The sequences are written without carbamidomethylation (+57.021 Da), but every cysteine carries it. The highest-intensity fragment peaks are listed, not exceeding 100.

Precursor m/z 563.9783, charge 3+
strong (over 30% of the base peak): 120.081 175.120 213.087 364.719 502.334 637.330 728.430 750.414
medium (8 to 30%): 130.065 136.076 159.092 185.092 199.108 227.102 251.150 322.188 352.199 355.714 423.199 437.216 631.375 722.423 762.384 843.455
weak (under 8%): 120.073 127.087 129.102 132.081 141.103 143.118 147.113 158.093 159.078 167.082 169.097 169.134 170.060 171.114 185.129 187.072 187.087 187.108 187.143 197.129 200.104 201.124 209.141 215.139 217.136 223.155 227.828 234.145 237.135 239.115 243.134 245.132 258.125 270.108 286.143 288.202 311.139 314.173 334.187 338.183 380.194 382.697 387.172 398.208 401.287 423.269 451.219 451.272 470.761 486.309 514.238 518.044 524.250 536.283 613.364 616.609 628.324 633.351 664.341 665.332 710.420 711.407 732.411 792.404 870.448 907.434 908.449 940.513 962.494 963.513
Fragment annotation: 175.12 y1 +R | 288.20 y2 +I | 401.29 y3 +L | 502.33 y4 +T | 631.38 y5 +E | 728.43 y6 +P | 364.72 y6++ | 843.46 y7 +D | 940.51 y8 +P | 470.76 y8++ | 215.14 b2 +LT | 352.20 b3 +H | 451.27 b4 +V | 637.33 b6 +AD | 750.41 b7 +L | 962.49 b9 +PD | 158.09 y1-NH3 | 613.36 y5-H2O | 710.42 y6-H2O | 711.41 y6-NH3 | 355.71 y6-H2O++ | 197.13 b2-H2O | 334.19 b3-H2O | 217.14 b4-H2O++ | 732.41 b7-H2O | 187.14 a2 | 423.27 a4 | 722.42 a7 | 143.12 VA-CO internal | 159.08 AD-CO internal | 171.11 VA internal | 185.09 PD-CO internal | 187.07 AD internal | 199.11 PE-CO internal | 209.14 HV-CO internal | 213.09 PD internal | 227.10 PE internal | 237.14 HV internal | 239.12 TH internal | 338.18 THV internal | 423.20 HVAD internal
Candidate sequences:
* LTHVADLPDPETLIR (high)
Elemental formula: C75H124N20O24; Error: +2.0 ppm; Intensity explained: 65%; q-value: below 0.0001; From protein: DNA polymerase III subunit gamma/tau (dnaX, A1B872); Neutral mass: 1688.913 Da; Order taken from the database: L1-T2, A5-D6

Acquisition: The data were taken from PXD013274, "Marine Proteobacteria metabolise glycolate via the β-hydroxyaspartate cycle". The sample was obtained from Paracoccus denitrificans PD1222. Conditions of this sample: strain: PD1222; material: cells; time: mid-exponential phase; extract: SDS lysate, tryptic peptides (SP3). Proteolysis was carried out with trypsin. Run on Q Exactive.